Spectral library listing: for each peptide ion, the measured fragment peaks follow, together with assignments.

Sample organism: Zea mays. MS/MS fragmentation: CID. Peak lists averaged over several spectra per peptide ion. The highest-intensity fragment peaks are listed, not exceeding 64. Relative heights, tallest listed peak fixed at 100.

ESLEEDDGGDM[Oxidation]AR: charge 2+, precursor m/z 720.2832
852.305  100 <y8>
981.343  82 <y9>
737.274  60 <y7>
1110.395  55 <y10>
459.198  45 <b4>
612.735  27
312.148  24 <b3-H2O>
711.267  21 <precursor-H2O²⁺>
1092.362  19 <y10-H2O>
565.225  19 <y5>
1223.462  19 <y11>
612.246  17 <y11²⁺>
702.346  16
854.296  16
655.750  15 <y12²⁺>
637.206  14
431.207  14 <a4>
566.247  12
1112.384  11
1111.368  11
426.650  11 <y8²⁺>
520.233  10
472.126  9
1206.463  9 <y11-NH3>
661.244  9
508.205  9 <y4>
560.240  9 <a5>
677.189  9
569.735  9
243.130  9 <LE internal>
260.133  8
963.321  8 <y9-H2O>
606.296  8
673.323  8
712.810  8
699.282  8
347.118  8
603.231  8 <y11-H2O²⁺>
900.331  8
713.277  8
1093.347  8 <y10-NH3>
478.220  8
259.085  7 <EE internal>
573.718  7
919.399  7
598.718  7
526.198  7
588.237  7 <b5>
702.766  7
441.188  7 <b4-H2O>
688.287  7
711.315  7
648.298  7
782.273  7
918.496  7
558.240  7
622.249  7 <y6>
644.723  7
378.155  7
917.345  7 <y9-CH4SO>
690.420  6
594.229  6
800.295  6 <b7-H2O>
521.266  6
Chance of being right: 99%